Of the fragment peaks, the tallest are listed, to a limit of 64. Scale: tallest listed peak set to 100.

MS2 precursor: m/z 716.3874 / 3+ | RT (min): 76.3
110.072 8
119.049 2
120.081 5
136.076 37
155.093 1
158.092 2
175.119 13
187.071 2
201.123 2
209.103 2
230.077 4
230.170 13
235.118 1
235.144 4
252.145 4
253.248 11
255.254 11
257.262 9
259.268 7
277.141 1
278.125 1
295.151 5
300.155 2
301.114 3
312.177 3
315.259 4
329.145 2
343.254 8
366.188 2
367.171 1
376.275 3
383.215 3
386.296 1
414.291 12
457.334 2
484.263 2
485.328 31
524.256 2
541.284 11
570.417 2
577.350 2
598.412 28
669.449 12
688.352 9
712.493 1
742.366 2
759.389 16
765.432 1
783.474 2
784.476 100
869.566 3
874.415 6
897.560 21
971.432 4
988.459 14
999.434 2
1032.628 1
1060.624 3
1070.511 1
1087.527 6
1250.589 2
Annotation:
m/z 175.119: y1
m/z 312.177: y2
m/z 383.215: y3
m/z 484.263: y4
m/z 541.284: y5
m/z 688.352: y6
m/z 759.389: y7
m/z 874.415: y8
m/z 988.459: y9
m/z 1087.527: y10
m/z 1250.589: y11
m/z 343.254: b1
m/z 414.291: b2
m/z 485.328: b3
m/z 598.412: b4
m/z 669.449: b5
m/z 784.476: b6
m/z 897.560: b7
m/z 1060.624: b8
m/z 158.092: y1-NH3
m/z 295.151: y2-NH3
m/z 366.188: y3-NH3
m/z 524.256: y5-NH3
m/z 742.366: y7-NH3
m/z 971.432: y9-NH3
m/z 1070.511: y10-NH3
m/z 315.259: a1
m/z 386.296: a2
m/z 457.334: a3
m/z 570.417: a4
m/z 869.566: a7
m/z 1032.628: a8
m/z 187.071: int(AD)
m/z 209.103: int(AH)
m/z 230.077: int(ND)
m/z 300.155: int(LAD)
m/z 301.114: int(NDA)
m/z 329.145: int(VND)
m/z 367.171: int(GTAH)
m/z 110.072: immonium H
m/z 120.081: immonium F
m/z 136.076: immonium Y
m/z 230.170: tag ion
Top candidate: [+229.1629]-LAALADLYVNDAFGTAHR
Posterior probability: 0.99
Modified residues: a TMT 6/10/11-plex tag on the N-terminus
Formula: C94[13C]4H152N25[15N]O28
Monoisotopic mass: 2146.1374 Da
Source protein: Phosphoglycerate kinase (KIW84_010283, A0A9D5B9J8)
Residues: 212-229
Species: Pisum sativum
Order not shown by the fragments: none

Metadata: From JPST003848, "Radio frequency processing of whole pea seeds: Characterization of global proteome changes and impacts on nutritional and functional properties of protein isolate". organism=Lathyrus oleraceus subsp. oleraceus. Experimental condition: material: seed protein isolate. The sample was digested using trypsin. The mass spectrometer used for acquisition was Q Exactive.